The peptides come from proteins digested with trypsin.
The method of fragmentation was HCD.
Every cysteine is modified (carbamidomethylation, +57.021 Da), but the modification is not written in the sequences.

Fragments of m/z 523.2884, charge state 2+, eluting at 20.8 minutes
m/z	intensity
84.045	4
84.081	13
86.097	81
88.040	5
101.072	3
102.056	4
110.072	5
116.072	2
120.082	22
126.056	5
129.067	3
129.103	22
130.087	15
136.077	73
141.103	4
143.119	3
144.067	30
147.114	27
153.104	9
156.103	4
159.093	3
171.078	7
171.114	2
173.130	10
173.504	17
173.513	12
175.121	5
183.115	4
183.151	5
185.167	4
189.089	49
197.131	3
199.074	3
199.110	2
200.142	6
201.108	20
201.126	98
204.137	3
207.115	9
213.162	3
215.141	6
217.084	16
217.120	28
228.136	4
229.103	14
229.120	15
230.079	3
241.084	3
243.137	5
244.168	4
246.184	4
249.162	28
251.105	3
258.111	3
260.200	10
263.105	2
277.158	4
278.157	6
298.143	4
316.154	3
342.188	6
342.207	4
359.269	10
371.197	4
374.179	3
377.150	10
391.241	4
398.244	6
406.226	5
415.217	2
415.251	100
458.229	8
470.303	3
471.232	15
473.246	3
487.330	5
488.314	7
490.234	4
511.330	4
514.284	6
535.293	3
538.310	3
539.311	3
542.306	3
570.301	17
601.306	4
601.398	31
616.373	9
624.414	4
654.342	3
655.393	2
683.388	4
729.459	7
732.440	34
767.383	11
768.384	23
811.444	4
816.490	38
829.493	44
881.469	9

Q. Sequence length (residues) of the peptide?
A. 9 amino acid residues.

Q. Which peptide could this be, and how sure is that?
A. DTPMLEVLK, secure

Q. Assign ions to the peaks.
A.
147.114 → y1
260.200 → y2
359.269 → y3
488.314 → y4
601.398 → y5
732.440 → y6
829.493 → y7
415.251 → y7^2
217.084 → b2
129.103 → y1-H2O
130.087 → y1-NH3
470.303 → y4-H2O
199.074 → b2-H2O
88.040 → a1
189.089 → a2
514.284 → p-H2O^2
342.188 → int PML
342.207 → int LEV
374.179 → int MLE
471.232 → int PMLE
473.246 → int MLEV
570.301 → int PMLEV
683.388 → int PMLEVL
84.045 → imm. E-H2O
84.081 → imm. K-NH3
86.097 → imm. L/I
102.056 → imm. E
Probably co-isolated: DISLEQIVK, 2+, precursor 522.81. Ions: b2 229.120, y2 246.184, b3 316.154, y4 487.330, y5 616.373, y6 729.459, y7 816.490